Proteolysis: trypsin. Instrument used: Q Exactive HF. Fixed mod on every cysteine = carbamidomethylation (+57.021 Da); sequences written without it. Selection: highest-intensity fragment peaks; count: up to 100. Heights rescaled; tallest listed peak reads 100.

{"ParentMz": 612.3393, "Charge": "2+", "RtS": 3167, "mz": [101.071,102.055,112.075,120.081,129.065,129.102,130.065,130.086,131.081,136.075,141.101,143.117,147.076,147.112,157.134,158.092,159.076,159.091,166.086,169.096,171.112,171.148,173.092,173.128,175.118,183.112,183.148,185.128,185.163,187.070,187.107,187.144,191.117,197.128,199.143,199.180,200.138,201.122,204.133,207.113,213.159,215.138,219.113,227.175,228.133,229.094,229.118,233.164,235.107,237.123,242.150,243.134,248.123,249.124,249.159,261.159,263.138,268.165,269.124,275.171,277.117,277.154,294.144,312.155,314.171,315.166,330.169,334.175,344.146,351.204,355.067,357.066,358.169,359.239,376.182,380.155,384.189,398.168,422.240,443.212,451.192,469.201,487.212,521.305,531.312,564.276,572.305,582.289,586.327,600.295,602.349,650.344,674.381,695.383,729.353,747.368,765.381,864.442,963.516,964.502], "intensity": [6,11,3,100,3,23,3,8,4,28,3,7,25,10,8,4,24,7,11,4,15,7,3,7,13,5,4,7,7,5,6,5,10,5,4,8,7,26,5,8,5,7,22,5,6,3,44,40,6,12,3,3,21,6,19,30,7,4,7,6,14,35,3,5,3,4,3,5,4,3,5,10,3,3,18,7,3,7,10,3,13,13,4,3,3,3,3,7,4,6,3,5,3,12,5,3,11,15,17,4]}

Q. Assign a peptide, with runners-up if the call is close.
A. FLVVDEVFGAK
Confidence in the match: 0.99

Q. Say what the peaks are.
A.
  147.112 y1
  275.171 y3
  422.240 y4
  521.305 y5
  650.344 y6
  765.381 y7
  864.442 y8
  963.516 y9
  261.159 b2
  129.102 y1-H2O
  130.086 y1-NH3
  200.138 y2-H2O
  201.122 y2-NH3
  747.368 y7-H2O
  233.164 a2
  314.171 VVD internal
  344.146 VDE internal
  443.212 VVDE internal
  102.055 imm(E)
  120.081 imm(F)

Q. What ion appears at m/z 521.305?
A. The identity of the m/z 521.305 peak is y5: the last 5 residues (VFGAK), charge 1+.